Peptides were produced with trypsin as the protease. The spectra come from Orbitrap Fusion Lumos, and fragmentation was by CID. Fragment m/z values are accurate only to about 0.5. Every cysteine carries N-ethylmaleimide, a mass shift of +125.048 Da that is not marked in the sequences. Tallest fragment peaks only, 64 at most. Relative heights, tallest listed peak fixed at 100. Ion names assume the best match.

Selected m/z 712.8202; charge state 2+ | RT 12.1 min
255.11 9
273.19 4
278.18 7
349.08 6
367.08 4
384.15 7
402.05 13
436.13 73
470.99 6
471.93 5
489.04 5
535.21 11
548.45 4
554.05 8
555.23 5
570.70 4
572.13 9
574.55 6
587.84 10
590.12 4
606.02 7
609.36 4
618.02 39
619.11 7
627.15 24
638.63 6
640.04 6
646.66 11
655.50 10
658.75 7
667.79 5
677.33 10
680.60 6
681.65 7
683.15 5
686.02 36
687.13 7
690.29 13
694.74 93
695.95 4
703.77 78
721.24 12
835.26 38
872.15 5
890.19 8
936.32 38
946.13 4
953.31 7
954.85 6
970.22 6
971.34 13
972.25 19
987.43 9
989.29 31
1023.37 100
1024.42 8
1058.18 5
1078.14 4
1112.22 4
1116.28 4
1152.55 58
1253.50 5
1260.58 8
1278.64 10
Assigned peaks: 278.18 (y2 +MK) | 349.08 (y3 +A) | 436.13 (y4 +S) | 535.21 (y5 +V) | 721.24 (y7 +DA) | 835.26 (y8 +N) | 936.32 (y9 +T) | 1023.37 (y10 +S) | 1152.55 (y11 +E) | 1253.50 (y12 +T) | 627.15 (y12 2+) | 402.05 (b4) | 489.04 (b5 +S) | 590.12 (b6 +T) | 890.19 (b9 +NDA) | 989.29 (b10 +V) | 646.66 (y13-H2O 2+) | 255.11 (b3-H2O) | 384.15 (b4-H2O) | 470.99 (b5-H2O) | 572.13 (b6-H2O) | 872.15 (b9-H2O) | 971.34 (b10-H2O) | 972.25 (b10-NH3) | 703.77 (precursor-H2O 2+) | 1024.42 (y10 isotope)
Best hit: NGTESTNDAVSAMK
Match confidence: 0.99
Formula: C55H93N17O25S; Calculated monoisotopic mass: 1423.6249 Da; Precursor mass error: +0.6 ppm; Matched intensity: 61%; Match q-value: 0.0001; Precursor neutral mass: 1423.626 Da; Order not fixed by the main ion series: N1-G2, D8-A9, M13-K14